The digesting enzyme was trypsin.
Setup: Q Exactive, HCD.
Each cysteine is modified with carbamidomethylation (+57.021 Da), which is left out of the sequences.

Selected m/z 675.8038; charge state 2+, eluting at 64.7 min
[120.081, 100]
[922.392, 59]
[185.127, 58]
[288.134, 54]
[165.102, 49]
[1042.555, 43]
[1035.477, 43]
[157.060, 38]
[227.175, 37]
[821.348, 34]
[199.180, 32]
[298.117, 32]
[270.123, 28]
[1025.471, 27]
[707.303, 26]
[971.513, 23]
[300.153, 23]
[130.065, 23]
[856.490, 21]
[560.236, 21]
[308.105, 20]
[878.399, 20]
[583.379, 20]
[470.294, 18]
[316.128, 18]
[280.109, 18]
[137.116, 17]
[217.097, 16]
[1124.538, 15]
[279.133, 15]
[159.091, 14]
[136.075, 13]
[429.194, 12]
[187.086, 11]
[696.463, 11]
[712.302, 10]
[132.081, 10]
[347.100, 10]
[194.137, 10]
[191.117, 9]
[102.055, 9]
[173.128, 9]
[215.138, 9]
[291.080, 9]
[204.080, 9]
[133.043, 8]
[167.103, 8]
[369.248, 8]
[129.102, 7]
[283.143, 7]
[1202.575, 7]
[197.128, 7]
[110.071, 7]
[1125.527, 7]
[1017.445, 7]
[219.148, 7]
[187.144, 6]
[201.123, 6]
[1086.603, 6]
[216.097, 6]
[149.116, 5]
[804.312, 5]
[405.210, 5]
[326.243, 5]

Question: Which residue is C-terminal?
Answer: Residue: arginine (R).

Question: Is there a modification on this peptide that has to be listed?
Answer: Reportable modification: yes; a heavy SILAC label on R10.

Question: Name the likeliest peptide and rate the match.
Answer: EWLTNFMEDR(+10)
Chance of being right: 99%

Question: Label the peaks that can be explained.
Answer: imm(F) (120.081); y7 (922.392); y1 (185.127); a2 (288.134); y8 (1035.477); y6 (821.348); b2-H2O (298.117); y5 (707.303); y2 (300.153); y4 (560.236); b2 (316.128); imm(W) (159.091); y3 (429.194); a1 (102.055); LT internal (215.138); LT-H2O internal (197.128); LT-CO internal (187.144); TN internal (216.097); y6-NH3 (804.312)

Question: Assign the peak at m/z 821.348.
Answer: The peak at m/z 821.348 is assigned to y6, which represents the last 6 residues (NFMEDR), charge 1+.

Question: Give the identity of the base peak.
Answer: m/z 120.081 is due to imm(F), that is, the immonium ion of phenylalanine.

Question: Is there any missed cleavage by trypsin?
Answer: Zero missed sites.

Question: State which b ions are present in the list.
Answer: b2.